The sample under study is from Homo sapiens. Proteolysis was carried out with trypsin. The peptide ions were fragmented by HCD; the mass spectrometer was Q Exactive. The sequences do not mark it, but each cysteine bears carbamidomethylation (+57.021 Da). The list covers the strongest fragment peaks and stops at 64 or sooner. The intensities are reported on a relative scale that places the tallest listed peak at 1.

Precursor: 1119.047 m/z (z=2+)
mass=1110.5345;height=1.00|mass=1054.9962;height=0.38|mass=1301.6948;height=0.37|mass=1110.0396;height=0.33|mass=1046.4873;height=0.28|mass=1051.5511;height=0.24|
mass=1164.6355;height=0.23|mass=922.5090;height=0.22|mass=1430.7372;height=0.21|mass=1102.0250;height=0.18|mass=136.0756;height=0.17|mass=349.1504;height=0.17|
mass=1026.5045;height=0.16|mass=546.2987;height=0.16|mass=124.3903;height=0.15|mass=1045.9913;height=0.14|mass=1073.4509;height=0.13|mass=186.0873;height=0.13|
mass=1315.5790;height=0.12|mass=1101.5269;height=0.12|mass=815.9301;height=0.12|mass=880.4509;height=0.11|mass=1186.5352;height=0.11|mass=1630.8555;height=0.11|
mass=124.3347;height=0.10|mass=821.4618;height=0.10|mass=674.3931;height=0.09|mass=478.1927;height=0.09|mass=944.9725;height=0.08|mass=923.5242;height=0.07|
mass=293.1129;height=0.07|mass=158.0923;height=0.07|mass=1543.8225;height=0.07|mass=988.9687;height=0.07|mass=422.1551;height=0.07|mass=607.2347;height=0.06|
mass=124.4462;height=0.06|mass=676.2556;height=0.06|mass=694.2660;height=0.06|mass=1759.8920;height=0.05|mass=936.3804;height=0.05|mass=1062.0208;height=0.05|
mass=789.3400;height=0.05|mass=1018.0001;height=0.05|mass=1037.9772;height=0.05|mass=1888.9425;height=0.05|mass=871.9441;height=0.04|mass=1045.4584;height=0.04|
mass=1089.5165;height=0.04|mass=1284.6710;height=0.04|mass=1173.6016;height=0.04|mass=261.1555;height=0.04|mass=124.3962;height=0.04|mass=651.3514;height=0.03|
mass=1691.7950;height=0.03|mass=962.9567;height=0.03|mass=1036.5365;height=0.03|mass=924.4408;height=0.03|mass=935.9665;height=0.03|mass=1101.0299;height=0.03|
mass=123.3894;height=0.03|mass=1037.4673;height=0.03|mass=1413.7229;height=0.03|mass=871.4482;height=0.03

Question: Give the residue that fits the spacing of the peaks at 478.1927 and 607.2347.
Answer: Observed difference: 129.0420. Matching residue: glutamate (E). Residue mass: 129.0426.

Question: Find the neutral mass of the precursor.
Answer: Result 2236.079 Da; calc: (m/z − 1.00728) × 2.

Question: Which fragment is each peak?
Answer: imm. Y (136.08); a2 (158.09); b2 (186.09); y2 (261.16); internal YE (293.11); b3 (349.15); internal YEE (422.16); b4 (478.19); y4 (546.30); b5 (607.23); y10²⁺ (651.35); y5 (674.39); b6-H2O (676.26); b6 (694.27); b7-H2O (789.34); y13²⁺ (815.93); y6 (821.46); y14-H2O²⁺ (871.45); y14-NH3²⁺ (871.94); y14²⁺ (880.45); y7 (922.51); b15²⁺ (924.44); y15-H2O²⁺ (935.97); y15²⁺ (944.97); b16²⁺ (988.97); y16-NH3²⁺ (1018.00); y16²⁺ (1026.50); a9 (1045.46); b17²⁺ (1045.99); b17²⁺ iso1 (1046.49); y8 (1051.55); y17²⁺ (1062.02); b9 (1073.45); parent-H2O²⁺ (1110.04); parent-NH3²⁺ (1110.53); y9 (1164.64); b10 (1186.54); y10-NH3 (1284.67); y10 (1301.69); b11 (1315.58); y11-NH3 (1413.72); y11 (1430.74); y12 (1543.82); y13 (1630.86); b14 (1691.80); y14 (1759.89); y15 (1888.94)

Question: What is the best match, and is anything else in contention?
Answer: NAYEESLEHLETFKRENK 99%

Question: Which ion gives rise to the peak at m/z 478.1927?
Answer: The peak at m/z 478.1927 comes from b4, that is, the first 4 residues (NAYE), charge 1+.

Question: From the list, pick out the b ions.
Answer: b2, b3, b4, b5, b6, b9, b10, b11, b14, b15, b16 and b17.